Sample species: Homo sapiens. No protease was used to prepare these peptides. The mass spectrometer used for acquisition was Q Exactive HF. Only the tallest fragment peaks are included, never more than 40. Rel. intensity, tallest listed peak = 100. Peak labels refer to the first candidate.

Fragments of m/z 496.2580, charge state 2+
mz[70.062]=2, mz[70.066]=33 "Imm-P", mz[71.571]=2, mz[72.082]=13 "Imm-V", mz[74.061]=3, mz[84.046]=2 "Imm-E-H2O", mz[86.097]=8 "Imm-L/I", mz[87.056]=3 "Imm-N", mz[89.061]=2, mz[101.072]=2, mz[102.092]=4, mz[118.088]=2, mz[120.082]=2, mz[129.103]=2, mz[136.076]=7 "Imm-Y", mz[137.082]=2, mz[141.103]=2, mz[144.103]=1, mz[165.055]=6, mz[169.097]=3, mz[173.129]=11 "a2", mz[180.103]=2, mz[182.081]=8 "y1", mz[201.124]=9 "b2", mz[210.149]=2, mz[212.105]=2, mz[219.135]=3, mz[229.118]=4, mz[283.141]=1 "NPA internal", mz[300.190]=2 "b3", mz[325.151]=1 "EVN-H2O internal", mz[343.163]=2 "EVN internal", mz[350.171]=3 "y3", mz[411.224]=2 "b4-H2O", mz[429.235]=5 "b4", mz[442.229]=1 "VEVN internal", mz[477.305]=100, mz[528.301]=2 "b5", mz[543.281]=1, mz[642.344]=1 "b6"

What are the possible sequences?
SLVEVNPAY
Estimated confidence: very strong, 99%

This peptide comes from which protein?
E3 ubiquitin-protein ligase TM129 (TMEM129, A0AVI4), residues 266 to 274.

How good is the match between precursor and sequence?
-0.8 ppm, based on a calculated m/z of 496.2584.

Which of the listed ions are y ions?
y1 and y3.